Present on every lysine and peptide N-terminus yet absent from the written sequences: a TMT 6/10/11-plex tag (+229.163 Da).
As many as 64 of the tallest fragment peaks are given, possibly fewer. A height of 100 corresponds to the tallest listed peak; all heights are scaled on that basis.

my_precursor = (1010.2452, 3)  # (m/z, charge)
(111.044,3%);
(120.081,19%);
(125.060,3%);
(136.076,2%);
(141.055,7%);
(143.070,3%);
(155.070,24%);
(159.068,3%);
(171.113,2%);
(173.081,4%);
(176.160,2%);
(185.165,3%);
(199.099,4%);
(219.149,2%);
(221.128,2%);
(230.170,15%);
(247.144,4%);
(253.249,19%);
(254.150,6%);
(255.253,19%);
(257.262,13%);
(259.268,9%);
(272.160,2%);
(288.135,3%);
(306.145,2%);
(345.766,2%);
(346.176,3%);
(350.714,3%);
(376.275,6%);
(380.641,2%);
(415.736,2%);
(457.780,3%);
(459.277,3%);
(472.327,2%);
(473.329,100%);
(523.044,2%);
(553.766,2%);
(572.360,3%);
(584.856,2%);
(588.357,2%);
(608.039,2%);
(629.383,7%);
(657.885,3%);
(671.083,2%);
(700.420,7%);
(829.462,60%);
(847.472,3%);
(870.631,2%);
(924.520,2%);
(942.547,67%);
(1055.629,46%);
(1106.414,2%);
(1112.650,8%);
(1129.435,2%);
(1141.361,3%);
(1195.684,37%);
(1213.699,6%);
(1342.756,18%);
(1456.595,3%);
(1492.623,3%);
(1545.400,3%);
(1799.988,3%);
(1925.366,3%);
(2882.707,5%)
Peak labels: 376.275 y1 +K; 473.329 y2 +P; 588.357 y3 +D; 847.472 y6 +SAT; 459.277 b3 +GTA; 572.360 b4 +L; 629.383 b5 +G; 700.420 b6 +A; 829.462 b7 +E; 942.547 b8 +I; 1055.629 b9 +I; 1112.650 b10 +G; 1213.699 b11 +T; 1195.684 b11-H2O; 1342.756 b12-H2O; 171.113 internal LG; 219.149 internal FV-CO; 247.144 internal FV; 254.150 internal IGT-H2O; 272.160 internal IGT; 288.135 internal GTF-H2O; 306.145 internal GTF; 120.081 Imm-F; 136.076 Imm-Y; 230.170 whole tag
Putative peptide: GTALGAEIIGTFVLVYTVFSATDPK
How sure: confident
Modifications: only the fixed ones; Mass error: +6.6 ppm; Share of listed intensity explained: 71%; Observed mass: 3027.714 Da

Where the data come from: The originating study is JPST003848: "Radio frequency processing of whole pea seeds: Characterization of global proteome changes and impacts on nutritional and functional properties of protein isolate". Derived from Lathyrus oleraceus subsp. oleraceus. Recorded for this sample: material: seed protein isolate. Digestion enzyme: trypsin. These spectra were measured on Q Exactive.